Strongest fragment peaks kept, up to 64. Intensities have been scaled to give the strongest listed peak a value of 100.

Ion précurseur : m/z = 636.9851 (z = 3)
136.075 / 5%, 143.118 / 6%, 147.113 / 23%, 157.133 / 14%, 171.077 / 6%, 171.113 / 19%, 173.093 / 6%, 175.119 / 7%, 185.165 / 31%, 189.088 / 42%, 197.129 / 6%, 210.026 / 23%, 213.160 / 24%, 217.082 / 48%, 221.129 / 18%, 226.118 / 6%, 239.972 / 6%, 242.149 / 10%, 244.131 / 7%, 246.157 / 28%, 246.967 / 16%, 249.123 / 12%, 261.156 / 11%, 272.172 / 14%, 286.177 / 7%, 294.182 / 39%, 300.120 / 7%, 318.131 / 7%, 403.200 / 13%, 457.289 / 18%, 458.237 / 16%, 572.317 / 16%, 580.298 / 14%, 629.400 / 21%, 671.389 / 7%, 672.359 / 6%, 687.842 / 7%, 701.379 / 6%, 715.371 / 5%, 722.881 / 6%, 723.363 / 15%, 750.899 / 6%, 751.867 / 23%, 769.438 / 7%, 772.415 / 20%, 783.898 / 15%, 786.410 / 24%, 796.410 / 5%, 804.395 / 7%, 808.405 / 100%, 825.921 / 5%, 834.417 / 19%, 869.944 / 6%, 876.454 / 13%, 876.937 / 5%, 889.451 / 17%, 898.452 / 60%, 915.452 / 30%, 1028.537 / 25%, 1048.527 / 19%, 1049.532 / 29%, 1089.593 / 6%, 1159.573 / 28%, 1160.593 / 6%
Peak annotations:
y1+ +R 175.119
y2+ +P 272.172
y4+ +GK 457.289
y5+ +D 572.317
y6+ +V 671.389
y7+ +D 786.410
y8+ +E 915.452
y8++ 458.237
y9+ +L 1028.537
y10+ +M 1159.573
y10++ 580.298
y12++ +AL 672.359
y13++ +T 722.881
y14++ +F 796.410
b2+ +SE 217.082
b3+ +T 318.131
b3-H2O+ 300.120
a2+ 189.088
int TAL 286.177
Possible identities: {"SETFTALMLEDVDGKPR": "confident"}
Formula: C82H133N21O29S; Precursor error: +1.9 ppm; Backbone bonds with an ion: 13 of 16; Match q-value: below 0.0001; Order taken from the database: S1-E2, A6-L7, G14-K15

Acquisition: enzyme=trypsin. The mass spectrometer used for acquisition was Q Exactive.